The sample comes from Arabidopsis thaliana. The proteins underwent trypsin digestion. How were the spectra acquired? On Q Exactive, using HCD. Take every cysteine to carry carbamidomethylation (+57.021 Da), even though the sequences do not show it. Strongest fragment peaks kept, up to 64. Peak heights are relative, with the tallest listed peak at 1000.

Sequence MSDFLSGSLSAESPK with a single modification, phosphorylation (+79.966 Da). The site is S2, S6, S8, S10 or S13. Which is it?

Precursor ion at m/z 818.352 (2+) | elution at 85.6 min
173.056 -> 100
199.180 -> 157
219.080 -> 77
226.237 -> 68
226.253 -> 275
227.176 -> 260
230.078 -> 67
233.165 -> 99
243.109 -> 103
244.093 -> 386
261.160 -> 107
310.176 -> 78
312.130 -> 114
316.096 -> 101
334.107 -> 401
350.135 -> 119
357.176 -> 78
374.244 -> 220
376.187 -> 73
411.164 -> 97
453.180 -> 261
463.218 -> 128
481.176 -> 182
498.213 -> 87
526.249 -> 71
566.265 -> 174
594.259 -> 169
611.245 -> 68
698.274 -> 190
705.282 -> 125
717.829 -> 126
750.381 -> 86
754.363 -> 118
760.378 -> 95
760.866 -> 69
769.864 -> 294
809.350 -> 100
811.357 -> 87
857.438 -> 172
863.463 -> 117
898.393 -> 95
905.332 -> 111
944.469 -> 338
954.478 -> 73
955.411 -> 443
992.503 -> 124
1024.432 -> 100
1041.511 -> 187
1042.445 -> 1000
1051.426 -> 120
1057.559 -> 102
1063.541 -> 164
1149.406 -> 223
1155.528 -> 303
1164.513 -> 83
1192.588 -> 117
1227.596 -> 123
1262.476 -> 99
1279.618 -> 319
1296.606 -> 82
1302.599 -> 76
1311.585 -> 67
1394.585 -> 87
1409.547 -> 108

The site of modification is S13; the peptide is MSDFLSGSLSAES[Phospho]PK. Compatible with y3 at 411.164 and y5 at 611.245: S13. Not compatible: S10. Take y3 at 411.164, y6 at 698.274 and y7 at 811.357: this evidence fits S13 and not S8. It is S13, and not S6, that fits y3 at 411.164, y6 at 698.274 and y9 at 955.411.

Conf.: 99%
Interpreted peaks: 411.164 [y3]; 611.245 [y5]; 698.274 [y6]; 811.357 [y7]; 898.393 [y8]; 955.411 [y9]; 1042.445 [y10]; 1155.528 [y11]; 1302.599 [y12]; 219.080 [b2]; 334.107 [b3]; 481.176 [b4]; 594.259 [b5]; 857.438 [y9-H3PO4]; 944.469 [y10-H3PO4]; 1024.432 [y10-H2O]; 1057.559 [y11-H3PO4]; 316.096 [b3-H2O]; 453.180 [a4]; 566.265 [a5]; 809.350 [precursor-H2O++]; 233.165 [int(FL-CO)]; 261.160 [int(FL)]; 350.135 [int(SDF)]; 376.187 [int(DFL)]; 463.218 [int(SDFL)]
Likely co-fragmented peptide: DGALSEAELNDFQVK (2+, m/z 818.40): 173.056 [b2]; 244.093 [b3]; 357.176 [b4]; 750.381 [y6]; 863.463 [y7]; 992.503 [y8]; 1063.541 [y9]; 1192.588 [y10]; 1279.618 [y11]